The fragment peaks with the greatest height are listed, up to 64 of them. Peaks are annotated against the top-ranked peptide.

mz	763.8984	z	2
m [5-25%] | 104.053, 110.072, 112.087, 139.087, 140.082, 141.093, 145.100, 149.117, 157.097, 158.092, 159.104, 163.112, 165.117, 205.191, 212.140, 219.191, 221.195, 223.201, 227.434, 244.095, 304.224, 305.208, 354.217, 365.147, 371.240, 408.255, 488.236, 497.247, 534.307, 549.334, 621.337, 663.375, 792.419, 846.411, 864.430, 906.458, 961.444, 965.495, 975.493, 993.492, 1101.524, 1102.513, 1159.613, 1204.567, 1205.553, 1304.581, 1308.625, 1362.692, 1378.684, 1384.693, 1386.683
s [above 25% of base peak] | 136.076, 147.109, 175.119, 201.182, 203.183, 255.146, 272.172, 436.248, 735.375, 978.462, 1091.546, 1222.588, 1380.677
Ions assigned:
ion	m/z
y1 +R	175.119
y2 +P	272.172
y3 +V	371.240
y4 +Y	534.307
y5 +S	621.337
y6 +N	735.375
y7 +E	864.430
y8 +N	978.462
y9 +L	1091.546
b1 +(itraq8)-M	436.248
b2 +L	549.334
b3 +N	663.375
b4 +E	792.419
b5 +N	906.458
b6 +S	993.492
y1-NH3	158.092
y2-NH3	255.146
y3-NH3	354.217
y7-H2O	846.411
y8-NH3	961.444
b6-H2O	975.493
a1	408.255
a6	965.495
NSY internal	365.147
immonium M	104.053
immonium R-NH3	112.087
immonium Y	136.076
Peptide: (itraq8)-MLNENSYVPR
ID confidence: 99%
Precursor error: -2.8 ppm
Share of listed intensity explained: 50%

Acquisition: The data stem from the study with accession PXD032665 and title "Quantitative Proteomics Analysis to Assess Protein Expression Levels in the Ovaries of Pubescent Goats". The material is from Capra hircus. Sample details: strain: Anhui white goat; material: ovary; itraq mix: prepubertal and pubertal ovaries. Protein digestion was performed with trypsin. Instrument | Q Exactive HF.